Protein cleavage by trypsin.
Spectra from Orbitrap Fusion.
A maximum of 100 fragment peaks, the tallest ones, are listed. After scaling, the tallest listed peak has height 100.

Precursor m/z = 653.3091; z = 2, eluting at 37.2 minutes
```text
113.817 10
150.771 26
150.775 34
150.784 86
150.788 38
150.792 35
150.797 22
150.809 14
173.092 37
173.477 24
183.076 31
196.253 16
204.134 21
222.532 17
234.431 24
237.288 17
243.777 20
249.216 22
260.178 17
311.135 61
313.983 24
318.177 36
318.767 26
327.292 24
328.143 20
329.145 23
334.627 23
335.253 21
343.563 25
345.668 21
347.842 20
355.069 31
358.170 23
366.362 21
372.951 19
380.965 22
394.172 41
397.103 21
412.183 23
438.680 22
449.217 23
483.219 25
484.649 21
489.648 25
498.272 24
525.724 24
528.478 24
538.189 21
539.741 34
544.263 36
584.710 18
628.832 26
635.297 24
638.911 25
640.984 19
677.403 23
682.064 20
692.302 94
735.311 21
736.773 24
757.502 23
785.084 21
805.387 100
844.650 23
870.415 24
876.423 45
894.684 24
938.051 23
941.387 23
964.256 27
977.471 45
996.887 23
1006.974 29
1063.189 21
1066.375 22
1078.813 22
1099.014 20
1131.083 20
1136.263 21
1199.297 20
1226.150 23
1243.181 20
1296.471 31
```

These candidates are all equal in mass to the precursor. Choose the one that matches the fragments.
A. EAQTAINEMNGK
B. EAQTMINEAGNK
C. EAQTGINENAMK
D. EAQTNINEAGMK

Option A. Per candidate, the matched b and y ions number 8 for A, 4 for B, 3 for C and 3 for D.

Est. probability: 0.99
Marked peaks: 173.092 a2+; 183.076 b2-H2O+; 204.134 y2+; 311.135 b3-H2O+; 318.177 y3+; 329.145 b3+; 412.183 b4-H2O+; 449.217 y4+; 483.219 b5-H2O+; 544.263 y10-H2O++; 692.302 y6+; 805.387 y7+; 876.423 y8+; 977.471 y9+